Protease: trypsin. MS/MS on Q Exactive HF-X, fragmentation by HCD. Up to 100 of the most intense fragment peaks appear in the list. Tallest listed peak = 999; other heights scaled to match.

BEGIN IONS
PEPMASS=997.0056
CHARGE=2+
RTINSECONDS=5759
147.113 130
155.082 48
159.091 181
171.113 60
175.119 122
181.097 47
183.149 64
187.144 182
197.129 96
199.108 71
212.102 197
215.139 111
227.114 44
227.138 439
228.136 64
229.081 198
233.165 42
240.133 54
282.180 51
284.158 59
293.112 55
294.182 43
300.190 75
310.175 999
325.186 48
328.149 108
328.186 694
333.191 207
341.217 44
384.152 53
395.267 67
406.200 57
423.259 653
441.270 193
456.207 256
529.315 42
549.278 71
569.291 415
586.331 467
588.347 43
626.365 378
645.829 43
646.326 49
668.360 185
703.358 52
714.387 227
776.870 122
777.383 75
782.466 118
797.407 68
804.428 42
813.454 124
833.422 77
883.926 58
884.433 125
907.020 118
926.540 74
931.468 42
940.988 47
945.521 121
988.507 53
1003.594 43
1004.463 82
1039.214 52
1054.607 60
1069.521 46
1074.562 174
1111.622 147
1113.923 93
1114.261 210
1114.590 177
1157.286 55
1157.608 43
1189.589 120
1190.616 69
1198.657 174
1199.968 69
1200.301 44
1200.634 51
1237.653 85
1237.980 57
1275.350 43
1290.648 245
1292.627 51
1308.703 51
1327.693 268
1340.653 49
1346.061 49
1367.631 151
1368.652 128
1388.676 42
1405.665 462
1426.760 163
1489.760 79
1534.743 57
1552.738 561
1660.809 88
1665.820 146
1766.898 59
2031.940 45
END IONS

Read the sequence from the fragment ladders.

Precursor at m/z 997.0056 and 2+, hence neutral mass 1991.997 Da.

The y series is read from the C-terminus and starts from water plus a proton (19.018):
y1 147.113: +128.095 = K
y2 333.191: +186.078 = W
y4 529.315: +196.124 = a gap (could be P + V, in either order)
y5 626.365: +97.050 = P
y6 782.466: +156.101 = R
y7 945.521: +163.055 = Y
y8 1074.562: +129.041 = E
y9 1189.589: +115.027 = D
y10 1290.648: +101.059 = T
y11 1405.665: +115.017 = D
y12 1552.738: +147.073 = F
y13 1665.820: +113.082 = L/I
Remainder from the last y ion to MH+: 327.18 = a gap of unknown composition

b series | from N-terminus | start H+ (1.007):
b(n) 227.138: +226.131 = a gap of unknown composition
b(n) 328.186: +101.048 = T
b(n) 441.270: +113.084 = L/I
b(n) 588.347: +147.077 = F
b(n) 703.358: +115.011 = D
b(n) 1367.631: +664.273 = a gap of unknown composition
b(n) 1660.809: +293.178 = a gap (could be H + R, in either order)
Final b -> MH+ less water: 314.18 = a gap (could be K + W, in either order)

From these steps alone: [226.131 Da]TLFDTDEYRP[196.124 Da]WK. I and L are not distinguished.

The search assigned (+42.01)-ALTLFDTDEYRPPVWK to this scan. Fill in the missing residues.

226.131 = (+42.01)-AL (calculated 226.132)
196.124 = PV (calculated 196.121)
Total: 1991.999 Da calculated, 1991.997 Da from the precursor.

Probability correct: 0.99
Peak annotations: 147.113 y1, 159.091 immonium W, 187.144 internal LT-CO, 197.129 internal PV, 215.139 internal LT, 227.138 b2, 293.112 internal EY, 294.182 internal PPV, 300.190 a3, 310.175 b3-H2O, 328.186 b3, 333.191 y2, 423.259 b4-H2O, 441.270 b4, 529.315 y4, 588.347 b5, 626.365 y5, 645.829 y10²⁺, 646.326 y10²⁺ isotope, 703.358 b6, 776.870 y12²⁺, 782.466 y6, 804.428 b7, 833.422 y13²⁺, 883.926 y14²⁺, 931.468 y15-H2O²⁺, 945.521 y7, 988.507 p-NH3²⁺, 1074.562 y8, 1189.589 y9, 1290.648 y10, 1367.631 b11, 1388.676 y11-NH3, 1405.665 y11, 1534.743 y12-H2O, 1552.738 y12, 1660.809 b14, 1665.820 y13, 1766.898 y14